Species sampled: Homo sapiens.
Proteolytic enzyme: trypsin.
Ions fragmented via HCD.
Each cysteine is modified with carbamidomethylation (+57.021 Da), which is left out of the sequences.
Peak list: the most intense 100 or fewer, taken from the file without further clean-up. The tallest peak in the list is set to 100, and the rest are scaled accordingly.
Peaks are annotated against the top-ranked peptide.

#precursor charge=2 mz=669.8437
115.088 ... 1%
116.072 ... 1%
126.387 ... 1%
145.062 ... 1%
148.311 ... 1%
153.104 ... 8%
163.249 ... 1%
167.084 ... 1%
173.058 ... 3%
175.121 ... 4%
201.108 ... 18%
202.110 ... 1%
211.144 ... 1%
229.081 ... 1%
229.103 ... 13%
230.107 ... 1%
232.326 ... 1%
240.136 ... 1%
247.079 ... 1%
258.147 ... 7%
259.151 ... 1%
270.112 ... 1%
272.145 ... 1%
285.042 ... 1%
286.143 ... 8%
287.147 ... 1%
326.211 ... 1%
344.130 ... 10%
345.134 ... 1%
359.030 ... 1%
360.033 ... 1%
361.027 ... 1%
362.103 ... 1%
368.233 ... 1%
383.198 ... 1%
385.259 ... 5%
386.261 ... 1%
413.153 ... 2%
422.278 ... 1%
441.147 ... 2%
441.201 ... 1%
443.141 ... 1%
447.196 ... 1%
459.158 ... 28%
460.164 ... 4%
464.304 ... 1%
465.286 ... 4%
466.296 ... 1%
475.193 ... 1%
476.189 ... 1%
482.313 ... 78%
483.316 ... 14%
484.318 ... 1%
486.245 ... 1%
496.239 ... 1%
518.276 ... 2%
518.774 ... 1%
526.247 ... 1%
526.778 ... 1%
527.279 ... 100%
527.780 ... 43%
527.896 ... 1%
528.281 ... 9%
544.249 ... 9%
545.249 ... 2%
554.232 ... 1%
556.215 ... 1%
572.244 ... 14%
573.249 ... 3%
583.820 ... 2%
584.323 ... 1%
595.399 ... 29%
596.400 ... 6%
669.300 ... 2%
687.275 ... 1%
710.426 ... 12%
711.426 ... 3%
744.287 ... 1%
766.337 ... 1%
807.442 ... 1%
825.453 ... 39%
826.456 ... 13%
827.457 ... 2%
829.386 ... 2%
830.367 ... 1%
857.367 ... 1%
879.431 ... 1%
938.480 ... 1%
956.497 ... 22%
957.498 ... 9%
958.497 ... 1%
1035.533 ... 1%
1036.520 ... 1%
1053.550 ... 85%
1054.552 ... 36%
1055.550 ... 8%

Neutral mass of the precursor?
By the relation M = (m/z − 1.00728) × 2, M is 1337.673 Da.

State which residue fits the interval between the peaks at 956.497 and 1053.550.
The two peaks differ by 97.053; this matches proline (P), residue mass 97.053.

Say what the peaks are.
175.12 y1 +R, 385.26 y3 +PL, 482.31 y4 +P, 595.40 y5 +I, 710.43 y6 +D, 825.45 y7 +D, 956.50 y8 +M, 1053.55 y9 +P, 527.28 y9++, 583.82 y10++ +I, 173.06 b2 +DG, 286.14 b3 +I, 383.20 b4 +P, 368.23 y3-NH3, 464.30 y4-H2O, 465.29 y4-NH3, 807.44 y7-H2O, 938.48 y8-H2O, 1035.53 y9-H2O, 1036.52 y9-NH3, 518.28 y9-H2O++, 145.06 a2, 258.15 a3, 201.11 PM-CO internal, 211.14 IP internal, 229.10 PM internal, 247.08 MD internal, 344.13 PMD internal, 362.10 MDD internal, 441.20 DDIP internal, 459.16 PMDD internal, 475.19 MDDI internal, 572.24 PMDDI internal, 669.30 PMDDIP internal, 202.11 PM-CO internal isotope, 230.11 PM internal isotope, 259.15 a3 isotope, 287.15 b3 isotope, 345.13 PMD internal isotope, 386.26 y3 isotope, 460.16 PMDD internal isotope, 483.32 y4 isotope, 484.32 y4 2nd isotope, 518.77 y9-H2O++ isotope, 527.78 y9++ isotope, 528.28 y9++ 2nd isotope, 573.25 PMDDI internal isotope, 584.32 y10++ isotope, 596.40 y5 isotope, 711.43 y6 isotope, 826.46 y7 isotope, 827.46 y7 2nd isotope, 957.50 y8 isotope, 958.50 y8 2nd isotope, 1054.55 y9 isotope, 1055.55 y9 2nd isotope

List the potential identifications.
  DGIPMDDIPPLR - 99%

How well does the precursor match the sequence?
Calculated m/z: 669.8397; error: +5.9 ppm.

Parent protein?
Mucin-15 (MUC15, Q8N387), residues 320 to 331.